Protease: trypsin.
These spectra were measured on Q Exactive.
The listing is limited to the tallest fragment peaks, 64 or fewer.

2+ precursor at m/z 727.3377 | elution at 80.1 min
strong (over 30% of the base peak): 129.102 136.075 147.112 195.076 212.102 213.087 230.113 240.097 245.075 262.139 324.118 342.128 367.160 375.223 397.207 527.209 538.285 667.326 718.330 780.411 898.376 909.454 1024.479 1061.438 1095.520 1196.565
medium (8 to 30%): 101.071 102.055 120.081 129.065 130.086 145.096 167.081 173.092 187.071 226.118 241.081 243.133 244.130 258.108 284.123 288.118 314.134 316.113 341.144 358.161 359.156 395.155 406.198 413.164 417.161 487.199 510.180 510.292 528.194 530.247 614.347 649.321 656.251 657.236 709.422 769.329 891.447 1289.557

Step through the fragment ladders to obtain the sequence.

The precursor has m/z 727.3377 and charge 2+, which gives a neutral mass of 1452.661 Da.

From a start of water plus a proton (19.018), the y ions read from the C-terminal end:
y1 147.112: +128.094 = K
y2 262.139: +115.027 = D
y3 375.223: +113.084 = L/I
y4 538.285: +163.062 = Y
y5 667.326: +129.041 = E
y6 780.411: +113.085 = L/I
y7 909.454: +129.043 = E
y8 1024.479: +115.025 = D
y9 1095.520: +71.041 = A
y10 1196.565: +101.045 = T
From the last y ion to the whole peptide (MH+): 257.10 = a gap consistent with A + W, or C(+57.02) + P, or E + Q

The b ladder begins at 1.007 (a proton) and is read from the N-terminus:
b2 258.108: +257.101 = a gap consistent with A + W, or C(+57.02) + P, or E + Q
b3 359.156: +101.048 = T

That gives [257.101 Da]TADELEYLDK; these steps do not settle the rest. Mass does not tell L from I, so L stands for either.

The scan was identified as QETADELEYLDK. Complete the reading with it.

QE accounts for the 257.101 gap (calc. 257.101).
The peptide's calculated mass is 1452.662 Da.

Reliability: almost certain
Interpreted peaks:
y1 147.112
y2 262.139
y3 375.223
y4 538.285
y5 667.326
y6 780.411
y7 909.454
y8 1024.479
y9 1095.520
y10 1196.565
b2 258.108
b3 359.156
y1-H2O 129.102
y1-NH3 130.086
y2-H2O 244.130
y5-H2O 649.321
y7-H2O 891.447
b2-H2O 240.097
b2-NH3 241.081
b3-H2O 341.144
b3-NH3 342.128
b4-NH3 413.164
b5-H2O 527.209
b5-NH3 528.194
b6-H2O 656.251
b6-NH3 657.236
b7-H2O 769.329
b8-H2O 898.376
b9-H2O 1061.438
b11-H2O 1289.557
a1 101.071
a2 230.113
precursor-H2O++ 718.330
internal-TA-CO 145.096
internal-TA 173.092
internal-AD 187.071
internal-EL 243.133
internal-DE 245.075
internal-TAD 288.118
internal-ADE 316.113
internal-DEL 358.161
internal-LEY 406.198
internal-ETAD 417.161
internal-DELE 487.199
immonium E 102.055
immonium Y 136.075